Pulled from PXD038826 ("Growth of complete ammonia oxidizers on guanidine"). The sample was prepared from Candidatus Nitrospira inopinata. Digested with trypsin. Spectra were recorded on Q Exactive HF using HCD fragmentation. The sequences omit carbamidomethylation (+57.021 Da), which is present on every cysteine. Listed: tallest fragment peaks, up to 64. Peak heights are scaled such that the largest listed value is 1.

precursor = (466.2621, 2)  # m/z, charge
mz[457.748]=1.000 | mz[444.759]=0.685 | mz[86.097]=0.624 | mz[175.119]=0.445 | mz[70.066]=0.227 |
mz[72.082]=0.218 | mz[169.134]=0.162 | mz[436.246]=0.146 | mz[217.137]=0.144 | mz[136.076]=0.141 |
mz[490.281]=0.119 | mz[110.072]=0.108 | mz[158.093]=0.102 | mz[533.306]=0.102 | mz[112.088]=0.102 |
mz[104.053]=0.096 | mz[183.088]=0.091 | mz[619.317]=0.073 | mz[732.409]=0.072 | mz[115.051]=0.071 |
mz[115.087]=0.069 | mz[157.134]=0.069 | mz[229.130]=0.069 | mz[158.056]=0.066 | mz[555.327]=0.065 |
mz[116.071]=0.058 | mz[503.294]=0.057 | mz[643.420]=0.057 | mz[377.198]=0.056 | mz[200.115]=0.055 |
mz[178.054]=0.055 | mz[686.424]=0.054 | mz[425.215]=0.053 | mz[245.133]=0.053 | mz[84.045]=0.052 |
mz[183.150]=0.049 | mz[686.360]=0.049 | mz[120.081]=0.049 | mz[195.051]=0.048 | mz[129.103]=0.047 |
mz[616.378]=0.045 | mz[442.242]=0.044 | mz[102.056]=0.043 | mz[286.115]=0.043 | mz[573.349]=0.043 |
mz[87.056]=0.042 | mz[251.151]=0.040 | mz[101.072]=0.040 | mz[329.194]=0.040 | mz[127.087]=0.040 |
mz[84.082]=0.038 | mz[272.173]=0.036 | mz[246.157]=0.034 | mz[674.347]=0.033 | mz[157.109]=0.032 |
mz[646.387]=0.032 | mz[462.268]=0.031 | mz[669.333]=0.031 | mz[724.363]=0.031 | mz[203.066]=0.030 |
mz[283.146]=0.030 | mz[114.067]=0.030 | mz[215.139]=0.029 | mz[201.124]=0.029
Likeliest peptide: (+43.01)-RIEIMAR - 85%
Modified residues: carbamylation on the N-terminus
Chemical formula: C38H70N14O11S
Monoisotopic mass: 930.5069 Da
Error: +2.9 ppm
Share of listed intensity explained: 48%
Bonds covered: 5 of 6
Protein's organism: Candidatus Nitrospira
Measured neutral mass: 930.510 Da
Order not shown by the fragments: I2-E3
Fragment annotation:
m/z 84.045: Imm-E-H2O
m/z 86.097: Imm-L/I
m/z 102.056: Imm-E
m/z 104.053: Imm-M
m/z 112.088: Imm-R-NH3
m/z 157.109: y1-H2O
m/z 158.093: y1-NH3
m/z 175.119: y1
m/z 200.115: b1
m/z 217.137: int(IM-CO)
m/z 229.130: y2-NH3
m/z 245.133: int(IM)
m/z 246.157: y2
m/z 377.198: y3
m/z 425.215: b3-NH3
m/z 442.242: b3
m/z 457.748: precursor-NH3^2
m/z 490.281: y4
m/z 555.327: b4
m/z 732.409: y6